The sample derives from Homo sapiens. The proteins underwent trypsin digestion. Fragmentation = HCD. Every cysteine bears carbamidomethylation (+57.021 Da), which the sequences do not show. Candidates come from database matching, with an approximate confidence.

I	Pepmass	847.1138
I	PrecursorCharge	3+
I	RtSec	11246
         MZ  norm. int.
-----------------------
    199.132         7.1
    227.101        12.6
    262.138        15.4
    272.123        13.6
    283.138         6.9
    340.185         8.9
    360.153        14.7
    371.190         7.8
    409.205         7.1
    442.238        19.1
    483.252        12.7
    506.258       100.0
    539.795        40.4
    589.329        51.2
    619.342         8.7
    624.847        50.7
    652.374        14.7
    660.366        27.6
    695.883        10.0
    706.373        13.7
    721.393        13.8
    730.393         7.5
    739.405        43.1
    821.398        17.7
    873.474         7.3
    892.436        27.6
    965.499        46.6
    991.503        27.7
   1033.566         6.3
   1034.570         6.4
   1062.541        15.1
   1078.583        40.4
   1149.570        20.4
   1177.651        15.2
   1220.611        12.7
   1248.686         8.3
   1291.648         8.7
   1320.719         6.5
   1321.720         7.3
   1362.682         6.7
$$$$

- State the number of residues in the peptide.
  It has 24 residues.

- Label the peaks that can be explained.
  262.138 = y2, 409.205 = y3, 506.258 = y4, 619.342 = y5, 706.373 = y6, 821.398 = y7, 892.436 = y8, 991.503 = y9, 1062.541 = y10, 1149.570 = y11, 1220.611 = y12, 1291.648 = y13, 1362.682 = y14, 442.238 = b3, 652.374 = b5, 739.405 = b6, 965.499 = b8, 483.252 = b8^2+, 1078.583 = b9, 539.795 = b9^2+, 1177.651 = b10, 589.329 = b10^2+, 1248.686 = b11, 624.847 = b11^2+, 660.366 = b12^2+, 695.883 = b13^2+, 721.393 = b6-H2O, 730.393 = b14-H2O^2+, 227.101 = internal-EP, 340.185 = internal-IEP, 360.153 = internal-PFD

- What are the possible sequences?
  (carb)-RIEPLSPELVAAASAVADSLPFDK
How sure: confident, 99%

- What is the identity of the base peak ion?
  m/z 506.258, ion y4, the last 4 residues (PFDK), charge 1+.

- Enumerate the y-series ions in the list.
  y2, y3, y4, y5, y6, y7, y8, y9, y10, y11, y12, y13 and y14.